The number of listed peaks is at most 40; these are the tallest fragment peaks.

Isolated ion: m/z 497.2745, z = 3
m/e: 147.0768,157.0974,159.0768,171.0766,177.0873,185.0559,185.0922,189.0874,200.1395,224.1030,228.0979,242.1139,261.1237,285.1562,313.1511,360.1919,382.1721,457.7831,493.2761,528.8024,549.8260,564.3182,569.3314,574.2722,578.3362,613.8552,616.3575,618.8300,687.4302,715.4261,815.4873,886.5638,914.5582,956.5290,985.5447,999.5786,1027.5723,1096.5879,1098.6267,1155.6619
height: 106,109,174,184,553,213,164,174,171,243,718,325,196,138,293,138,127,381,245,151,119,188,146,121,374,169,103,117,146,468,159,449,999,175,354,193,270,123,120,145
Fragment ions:
159.0768	y2-H2O
177.0873	y2
200.1395	b2
224.1030	int(PSG-H2O)
242.1139	int(PSG)
313.1511	int(PSGA)
457.7831	b9^2
549.8260	b11^2
569.3314	b12-H2O^2
578.3362	b12^2
613.8552	b13^2
815.4873	b8
886.5638	a9
914.5582	b9
1155.6619	b12
Candidates, best first:
1) AKGLFRAAVPSGASTG [90%]
Modifications: none

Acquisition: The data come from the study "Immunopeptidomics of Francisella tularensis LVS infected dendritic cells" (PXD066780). MHC-II (I-Ab) complexes were immunoprecipitated with Y-3P antibody, acid-eluted and cleaned by SCX and C18 solid-phase extraction. Bacterial pellets were lysed in SDC and digested with Lys-C/trypsin. Nano-LC C18 reversed phase with positive-mode HCD DDA on a Q Exactive. Which protease was used? None; the peptides were measured undigested. Spectra were acquired on Q Exactive.